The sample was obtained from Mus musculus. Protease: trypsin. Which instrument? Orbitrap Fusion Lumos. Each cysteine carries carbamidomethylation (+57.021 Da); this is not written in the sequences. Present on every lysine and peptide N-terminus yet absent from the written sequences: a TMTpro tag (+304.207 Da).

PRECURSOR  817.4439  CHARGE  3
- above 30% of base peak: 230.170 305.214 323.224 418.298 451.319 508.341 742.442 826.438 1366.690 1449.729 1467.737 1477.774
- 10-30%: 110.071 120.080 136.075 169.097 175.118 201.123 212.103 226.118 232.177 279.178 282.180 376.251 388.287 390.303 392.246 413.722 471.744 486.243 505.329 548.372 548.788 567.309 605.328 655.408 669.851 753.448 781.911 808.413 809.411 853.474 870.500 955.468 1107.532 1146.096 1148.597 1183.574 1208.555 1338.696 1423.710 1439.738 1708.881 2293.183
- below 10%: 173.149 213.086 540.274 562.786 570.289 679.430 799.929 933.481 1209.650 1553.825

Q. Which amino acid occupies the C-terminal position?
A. Lysine, written K.

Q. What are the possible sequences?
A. SYRDPNSIETLQSFGK [near certain]

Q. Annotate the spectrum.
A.
451.319	y1
508.341	y2
655.408	y3
742.442	y4
870.500	y5
392.246	b1
826.438	b4
413.722	b4(2+)
562.786	b7(2+)
1366.690	b9
1467.737	b10
1708.881	b12
853.474	y5-NH3
809.411	b4-NH3
1107.532	b7-NH3
1449.729	b10-H2O
781.911	b11-H2O(2+)
1338.696	a9
1439.738	a10
201.123	int SI
212.103	int PN
213.086	int DP
120.080	immonium F
136.075	immonium Y
305.214	tag ion